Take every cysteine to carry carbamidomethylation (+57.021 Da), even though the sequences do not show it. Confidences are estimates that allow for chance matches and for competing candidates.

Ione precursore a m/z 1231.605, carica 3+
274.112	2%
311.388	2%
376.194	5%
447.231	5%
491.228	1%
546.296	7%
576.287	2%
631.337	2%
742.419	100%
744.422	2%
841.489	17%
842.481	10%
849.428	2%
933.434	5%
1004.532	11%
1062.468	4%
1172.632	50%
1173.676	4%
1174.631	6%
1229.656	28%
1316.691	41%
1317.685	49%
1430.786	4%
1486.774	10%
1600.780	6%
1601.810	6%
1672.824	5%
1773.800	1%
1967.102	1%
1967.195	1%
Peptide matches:
1. SWSSEKDLESYLNYAFTANGLSGPAYVPVVAGGSR (probable)
Chemical formula: C166H246N42O54
Calculated monoisotopic mass: 3691.7795 Da
Matched intensity: 86%
Cleavages seen: 13 of 34
Order not fixed by the main ion series: S1-L8, S10-A15, F16-N19, G20-L21, P24-A25, P28-V29, G32-R35
Explained peaks: [(376.194, "y4"), (447.231, "y5"), (546.296, "y6"), (742.419, "y8"), (841.489, "y9"), (933.434, "b8"), (1004.532, "y10"), (1062.468, "b9"), (1172.632, "y12"), (1229.656, "y13"), (1316.691, "y14"), (1317.685, "y14+i"), (1486.774, "y16"), (1773.800, "b15")]

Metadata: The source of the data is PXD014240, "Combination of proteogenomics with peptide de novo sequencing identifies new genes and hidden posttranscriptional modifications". Organism(s): Sordaria macrospora. Sample details: strain: R19027 (wild type); genotype: wild type; genome: PRJNA391581; material: mycelium; time: 7 days; medium: BMM liquid medium; method: trypsin digestion, pH 8. Enzymatic digestion was performed using trypsin.